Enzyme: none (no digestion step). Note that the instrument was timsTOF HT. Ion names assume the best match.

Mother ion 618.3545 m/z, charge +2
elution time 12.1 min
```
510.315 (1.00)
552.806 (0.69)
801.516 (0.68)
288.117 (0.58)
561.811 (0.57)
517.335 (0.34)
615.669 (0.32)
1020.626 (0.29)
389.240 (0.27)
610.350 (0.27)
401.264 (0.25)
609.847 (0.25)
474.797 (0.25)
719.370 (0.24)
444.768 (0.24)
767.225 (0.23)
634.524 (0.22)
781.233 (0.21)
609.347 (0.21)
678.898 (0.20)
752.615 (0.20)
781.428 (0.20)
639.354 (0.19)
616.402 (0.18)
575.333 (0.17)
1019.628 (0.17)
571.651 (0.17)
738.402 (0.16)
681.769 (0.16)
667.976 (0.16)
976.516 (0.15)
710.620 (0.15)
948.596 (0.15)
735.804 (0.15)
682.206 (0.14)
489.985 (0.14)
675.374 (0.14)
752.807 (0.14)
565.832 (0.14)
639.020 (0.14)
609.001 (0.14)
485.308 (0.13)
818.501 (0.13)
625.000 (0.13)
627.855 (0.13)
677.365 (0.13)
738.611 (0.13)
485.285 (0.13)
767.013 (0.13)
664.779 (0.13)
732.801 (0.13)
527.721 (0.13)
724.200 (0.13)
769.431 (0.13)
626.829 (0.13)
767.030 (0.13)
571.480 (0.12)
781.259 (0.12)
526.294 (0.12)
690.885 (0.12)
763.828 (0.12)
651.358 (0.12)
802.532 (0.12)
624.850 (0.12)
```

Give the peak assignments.
288.117 -> b3 | 389.240 -> y3 | 401.264 -> y7(2+) | 474.797 -> y8(2+) | 485.308 -> internal KVKE | 510.315 -> y9(2+) | 517.335 -> y4 | 552.806 -> b10(2+) | 565.832 -> y10-H2O(2+) | 609.347 -> parent-H2O(2+) | 609.847 -> parent-NH3(2+) | 610.350 -> parent-NH3(2+)+i | 616.402 -> y5 | 719.370 -> b7 | 801.516 -> y7 | 948.596 -> y8 | 976.516 -> b9 | 1019.628 -> y9

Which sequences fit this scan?
SEAFGKVKEKL (almost certain)

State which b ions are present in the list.
b3, b7, b9 and b10.

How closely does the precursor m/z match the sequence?
Error in ppm: +1.9 (calculated m/z 618.3533).